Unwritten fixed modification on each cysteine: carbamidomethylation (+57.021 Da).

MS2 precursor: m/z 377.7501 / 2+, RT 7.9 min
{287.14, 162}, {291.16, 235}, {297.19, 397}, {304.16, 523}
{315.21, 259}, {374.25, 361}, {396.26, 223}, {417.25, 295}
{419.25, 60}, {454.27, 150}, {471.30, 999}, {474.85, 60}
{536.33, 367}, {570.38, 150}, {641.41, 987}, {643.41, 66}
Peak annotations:
297.19: internal PAK
374.25: y3
396.26: internal VPAK
454.27: y4-NH3
471.30: y4
570.38: y5
641.41: y6
Best hit: IAVPAKR
Assignment confidence: confident, 99%
Mods: none | Formula: C34H63N11O8 | Error: -0.6 ppm | Cleavages seen: 4 of 6 | Precursor neutral mass: 753.486 Da | Order taken from the database: A5-R7

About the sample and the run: Material from Ovis aries was analysed. Digestion: trypsin. Mass spectrometer: timsTOF Pro.